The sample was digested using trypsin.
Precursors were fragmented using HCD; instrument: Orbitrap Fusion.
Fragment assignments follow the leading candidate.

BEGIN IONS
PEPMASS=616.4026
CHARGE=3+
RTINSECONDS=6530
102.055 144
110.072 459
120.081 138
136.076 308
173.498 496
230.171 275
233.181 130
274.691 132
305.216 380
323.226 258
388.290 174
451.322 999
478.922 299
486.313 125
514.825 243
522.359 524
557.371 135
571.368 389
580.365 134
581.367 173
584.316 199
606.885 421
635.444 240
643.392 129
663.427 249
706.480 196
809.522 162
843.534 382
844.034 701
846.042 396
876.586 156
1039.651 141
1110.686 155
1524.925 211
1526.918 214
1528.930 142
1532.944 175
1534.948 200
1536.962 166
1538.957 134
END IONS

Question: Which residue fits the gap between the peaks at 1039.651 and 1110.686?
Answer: Measured gap 71.035 versus residue mass 71.037: a match to alanine (A).

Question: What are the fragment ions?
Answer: y1 451.322, y2 522.359, y3 635.444, y4 706.480, y6 876.586, y7 1039.651, y8 1110.686, b3++ 486.313, b4++ 514.825, b5++ 571.368, b6++ 606.885, b7++ 663.427, immonium Y 136.076, cleaved tag 305.216

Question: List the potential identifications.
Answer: [+304.2071]-K[+304.2071]AYGLALAK[+304.2071], firm

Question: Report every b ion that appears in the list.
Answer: b3, b4, b5, b6 and b7.

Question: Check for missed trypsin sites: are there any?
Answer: Cleavage was missed after K1, for a total of 1.